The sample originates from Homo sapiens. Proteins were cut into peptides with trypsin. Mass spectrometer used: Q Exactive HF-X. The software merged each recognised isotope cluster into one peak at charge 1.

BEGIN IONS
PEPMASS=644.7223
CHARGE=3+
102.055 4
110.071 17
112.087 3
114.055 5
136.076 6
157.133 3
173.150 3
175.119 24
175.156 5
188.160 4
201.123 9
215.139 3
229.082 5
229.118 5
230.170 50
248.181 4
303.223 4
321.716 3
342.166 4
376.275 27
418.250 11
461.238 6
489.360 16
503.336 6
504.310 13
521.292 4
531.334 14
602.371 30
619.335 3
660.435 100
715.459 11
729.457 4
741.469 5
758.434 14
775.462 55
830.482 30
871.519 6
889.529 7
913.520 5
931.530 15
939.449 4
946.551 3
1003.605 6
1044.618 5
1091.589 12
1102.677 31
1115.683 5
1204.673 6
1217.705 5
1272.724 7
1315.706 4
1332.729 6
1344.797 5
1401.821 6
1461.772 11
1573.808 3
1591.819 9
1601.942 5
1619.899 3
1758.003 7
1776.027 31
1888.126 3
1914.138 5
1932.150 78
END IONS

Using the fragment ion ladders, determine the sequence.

The 3+ precursor at m/z 644.7223 corresponds to a neutral mass of 1931.145 Da.

The y series goes from the C-terminus, and its starting value is water plus a proton (19.018):
y1 175.119: +156.101 = R
y3 660.435: +485.316 = a gap, perhaps K(+229.16) + Q
y4 775.462: +115.027 = a gap consistent with D
y? 1102.677: +327.215 = an unassigned stretch
y? 1217.705: +115.028 = D
y? 1401.821: +184.116 = a gap, perhaps A + L/I
y? 1601.942: +200.121 = a gap, perhaps L/I + S, or T + V
The gap from the last y ion to the whole peptide (MH+) is 330.21, which corresponds to T with the terminal +229.16

Reading from the N-terminal end, the b series starts at a proton (1.007):
b2 418.250: +417.243 = a gap, perhaps G + M, or S + T, after taking off the terminal +229.16
b3 531.334: +113.084 = L/I
b4 602.371: +71.037 = A
b5 715.459: +113.088 = L/I
b6 830.482: +115.023 = D
b7 931.530: +101.048 = T
b8 1044.618: +113.088 = L/I
b10 1272.724: +228.106 = a gap, perhaps D + L/I, or E + V, or M + P
Step from the final b ion to the whole peptide (MH+ - H2O): 641.42 = an unassigned stretch

Given the precursor mass, the b ion at 418.250 and the y ion at 1601.942 break bonds that are 87.03 apart: S
Given the precursor mass, the b ion at 1044.618 and the y ion at 775.462 break bonds that are 113.08 apart: L/I

The steps fix [TMT6plex]-TSLALDTLL<gap 115.027><gap 485.316>R, where a mass stands for residues that they leave open. L stands for leucine or isoleucine, which have the same mass.

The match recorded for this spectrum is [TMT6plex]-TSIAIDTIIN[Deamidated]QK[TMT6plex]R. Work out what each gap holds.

115.027: N[Deamidated], 115.027 by calculation
485.316: QK[TMT6plex], 485.316 by calculation
The whole peptide comes to 1931.146 Da, against 1931.145 measured.

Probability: 99%
Interpreted peaks:
- 175.119: y(1)+
- 660.435: y(3)+
- 775.462: y(4)+
- 1102.677: y(7)+
- 1217.705: y(8)+
- 1401.821: y(10)+
- 1601.942: y(12)+
- 418.250: b(2)+
- 531.334: b(3)+
- 602.371: b(4)+
- 715.459: b(5)+
- 830.482: b(6)+
- 931.530: b(7)+
- 1044.618: b(8)+
- 1272.724: b(10)+
- 758.434: y(4)-NH3+
- 871.519: y(5)-NH3+
- 913.520: b(7)-H2O+
- 303.223: a(1)+
- 503.336: a(3)+
- 1932.150: prec+
- 201.123: internal-SI
- 215.139: internal-TI
- 229.118: internal-ID
- 112.087: Imm-R-NH3
- 230.170: tag ion